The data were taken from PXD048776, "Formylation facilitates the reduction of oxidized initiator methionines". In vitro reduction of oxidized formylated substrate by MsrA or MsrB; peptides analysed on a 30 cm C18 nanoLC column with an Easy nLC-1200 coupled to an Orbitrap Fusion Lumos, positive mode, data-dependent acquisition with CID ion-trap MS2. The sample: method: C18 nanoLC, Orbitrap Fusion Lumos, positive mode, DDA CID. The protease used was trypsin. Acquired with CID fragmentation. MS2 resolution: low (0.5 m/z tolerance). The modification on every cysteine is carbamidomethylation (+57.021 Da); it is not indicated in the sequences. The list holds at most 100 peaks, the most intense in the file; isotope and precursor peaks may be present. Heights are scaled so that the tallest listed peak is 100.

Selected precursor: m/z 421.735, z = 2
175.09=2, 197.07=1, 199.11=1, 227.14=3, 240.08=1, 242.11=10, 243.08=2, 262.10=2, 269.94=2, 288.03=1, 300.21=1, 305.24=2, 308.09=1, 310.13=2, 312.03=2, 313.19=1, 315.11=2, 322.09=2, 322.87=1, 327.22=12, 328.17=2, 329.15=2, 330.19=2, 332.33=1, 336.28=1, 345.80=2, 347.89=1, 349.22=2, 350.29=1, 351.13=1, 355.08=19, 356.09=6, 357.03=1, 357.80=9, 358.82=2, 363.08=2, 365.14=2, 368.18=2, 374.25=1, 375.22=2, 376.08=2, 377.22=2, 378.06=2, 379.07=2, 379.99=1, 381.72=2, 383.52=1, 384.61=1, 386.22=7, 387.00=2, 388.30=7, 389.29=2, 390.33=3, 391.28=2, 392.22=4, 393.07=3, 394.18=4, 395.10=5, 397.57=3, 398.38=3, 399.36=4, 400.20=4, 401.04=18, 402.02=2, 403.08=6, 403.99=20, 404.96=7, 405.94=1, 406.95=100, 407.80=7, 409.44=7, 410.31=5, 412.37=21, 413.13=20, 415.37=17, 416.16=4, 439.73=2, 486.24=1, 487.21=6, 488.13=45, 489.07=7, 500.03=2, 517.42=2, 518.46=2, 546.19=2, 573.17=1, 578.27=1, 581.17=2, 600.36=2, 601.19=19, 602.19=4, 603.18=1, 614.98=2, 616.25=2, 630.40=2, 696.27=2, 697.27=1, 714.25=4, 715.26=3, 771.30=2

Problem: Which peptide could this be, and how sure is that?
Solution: AGLLPEDK
Confidence: 0.99

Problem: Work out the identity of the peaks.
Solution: b3 242.11 | a4 327.22 | b4 355.08 | b4 13C 356.09 | y6^2 357.80 | parent-18^2 412.37 | y4 488.13 | y4 13C 489.07 | y5 601.19 | y5 13C 602.19 | y6 714.25

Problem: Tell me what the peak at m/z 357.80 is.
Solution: The ion observed at m/z 357.80 is y6^2. It represents the last 6 residues (LLPEDK), charge 2+.

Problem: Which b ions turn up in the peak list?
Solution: b3 and b4.

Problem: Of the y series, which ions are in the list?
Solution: y4, y5 and y6.

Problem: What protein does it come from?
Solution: Zinc/cadmium/lead-transporting P-type ATPase (zntA, P37617), residues 603 to 610.